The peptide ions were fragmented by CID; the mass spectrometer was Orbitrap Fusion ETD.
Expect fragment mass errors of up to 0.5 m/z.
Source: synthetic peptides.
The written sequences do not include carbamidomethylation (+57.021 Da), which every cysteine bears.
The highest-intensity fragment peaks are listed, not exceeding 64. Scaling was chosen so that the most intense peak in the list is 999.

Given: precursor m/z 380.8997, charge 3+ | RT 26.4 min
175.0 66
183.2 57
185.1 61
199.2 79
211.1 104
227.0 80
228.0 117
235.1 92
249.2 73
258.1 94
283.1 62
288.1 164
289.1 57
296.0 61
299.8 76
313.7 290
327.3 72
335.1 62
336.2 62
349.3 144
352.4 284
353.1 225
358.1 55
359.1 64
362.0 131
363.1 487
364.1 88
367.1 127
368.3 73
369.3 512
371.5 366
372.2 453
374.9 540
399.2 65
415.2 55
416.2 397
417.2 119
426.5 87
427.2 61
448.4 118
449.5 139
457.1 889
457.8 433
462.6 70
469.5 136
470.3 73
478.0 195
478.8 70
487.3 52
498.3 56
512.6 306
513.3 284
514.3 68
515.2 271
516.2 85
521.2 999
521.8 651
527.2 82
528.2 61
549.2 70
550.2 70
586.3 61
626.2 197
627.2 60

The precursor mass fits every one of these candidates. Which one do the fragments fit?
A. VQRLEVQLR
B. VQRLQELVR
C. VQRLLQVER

The answer is A. Matched b and y ions: 13 for A, 6 for B and 6 for C.

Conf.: very high, 99%
Peak assignments: 175.0: y1+; 211.1: b2-NH3+; 228.0: b2+; 258.1: y4++; 288.1: y2+; 313.7: b5++ or y5-H2O++; 363.1: b6++; 367.1: b3-NH3+; 374.9: p-H2O+++; 416.2: y3+; 417.2: y3+ 13C; 457.1: y7++; 515.2: y4+; 516.2: y4+ 13C; 521.2: y8++; 626.2: b5+; 627.2: b5+ 13C